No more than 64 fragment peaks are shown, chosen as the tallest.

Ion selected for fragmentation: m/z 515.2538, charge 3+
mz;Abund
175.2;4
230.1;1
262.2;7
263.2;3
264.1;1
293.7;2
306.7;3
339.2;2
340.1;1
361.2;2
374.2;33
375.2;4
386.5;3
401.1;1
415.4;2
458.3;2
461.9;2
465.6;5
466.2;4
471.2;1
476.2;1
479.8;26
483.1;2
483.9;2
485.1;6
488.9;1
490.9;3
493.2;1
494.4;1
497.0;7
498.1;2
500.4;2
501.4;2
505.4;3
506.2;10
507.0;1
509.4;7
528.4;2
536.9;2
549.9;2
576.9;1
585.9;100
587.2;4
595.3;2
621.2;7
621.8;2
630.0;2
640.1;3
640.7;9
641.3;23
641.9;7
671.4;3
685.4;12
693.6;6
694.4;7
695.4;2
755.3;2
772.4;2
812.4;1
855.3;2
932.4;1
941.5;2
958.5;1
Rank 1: [TMT6plex]-RPEC[Carbamidomethyl]GEPDAQR
ID confidence: 99%
Could also be: none
Modifications: a TMT 6/10/11-plex tag on the N-terminus and carbamidomethylation on C4
Formula: C59[13C]4H103N20[15N]O22S
Mass error: -1.0 ppm
Matched intensity: 53%
Stretches of unproven order: R1-E3, C4-G5, P7-D8, A9-Q10
Identified fragments:
175.2	y1
306.7	b3++
374.2	y3
375.2	y3 13C
415.4	b5++
466.2	b2-NH3
479.8	b6++
509.4	parent-H2O+++
585.9	b8++
685.4	b10++

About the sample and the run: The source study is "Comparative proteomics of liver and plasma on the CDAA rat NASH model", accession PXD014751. This one is from Rattus norvegicus. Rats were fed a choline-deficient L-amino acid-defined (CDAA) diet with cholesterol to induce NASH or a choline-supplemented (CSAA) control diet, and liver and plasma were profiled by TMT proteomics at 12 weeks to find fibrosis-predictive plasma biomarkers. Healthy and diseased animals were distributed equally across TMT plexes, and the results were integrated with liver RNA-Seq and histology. Experimental condition: strain: Han Wistar (RjHan:WI); time: 12 weeks on diet; diet: CDAA and CSAA animals mixed in one TMT plex. Protease: trypsin. Precursors were fragmented using CID; instrument: Orbitrap Fusion Lumos. The fragment scans are low resolution (about ±0.5 m/z).